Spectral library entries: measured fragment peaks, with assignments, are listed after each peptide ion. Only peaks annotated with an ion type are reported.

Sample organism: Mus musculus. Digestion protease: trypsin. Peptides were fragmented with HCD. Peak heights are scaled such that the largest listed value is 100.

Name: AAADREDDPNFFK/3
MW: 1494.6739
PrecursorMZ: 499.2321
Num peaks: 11
115.087 75 a2
120.081 100 F immonium
129.102 93 y1-H2O
130.086 39 y1-NH3
143.081 49 b2
147.113 70 y1
294.181 32 y2
441.252 22 y3
652.344 71 y5
677.305 65 y11²⁺
712.824 33 y12²⁺
ID confidence: firm

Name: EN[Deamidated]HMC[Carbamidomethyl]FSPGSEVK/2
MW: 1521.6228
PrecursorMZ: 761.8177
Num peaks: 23
110.072 67 H immonium
129.102 67 y1-H2O
130.086 37 y1-NH3
147.113 66 y1
246.181 55 y2
269.107 14 int. HM
364.124 54 b3-H2O
371.155 14 int. PGSE
382.135 100 b3
495.164 18 b4-H2O
513.177 27 b4
616.331 84 y6
639.784 58 y11²⁺
673.199 19 b5
697.303 15 y12²⁺
703.363 40 y7
752.807 65 prec-H2O²⁺
820.269 15 b6
850.434 25 y8
889.292 30 b7-H2O
907.302 26 b7
1010.458 65 y9
1141.500 49 y10
ID confidence: firm

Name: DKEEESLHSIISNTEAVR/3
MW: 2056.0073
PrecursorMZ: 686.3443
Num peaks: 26
175.119 26 y1
202.083 11 int. SN
226.118 37 b2-H2O
244.130 18 b2
345.221 10 y3
373.171 15 b3
484.718 27 b8²⁺
519.229 41 b9-H2O²⁺
528.235 42 b9²⁺
575.315 14 y5
575.772 16 b10-H2O²⁺
584.777 11 b10²⁺
613.828 18 y11²⁺
680.341 17 prec-H2O³⁺
689.359 25 y6
758.384 12 y7-H2O
776.388 100 y7
813.358 12 b7-H2O
831.373 16 b7
842.929 23 y15²⁺
889.471 93 y8
898.444 24 y16-H2O²⁺
907.447 48 y16²⁺
1002.555 33 y9
1089.587 60 y10
1226.643 13 y11
ID confidence: firm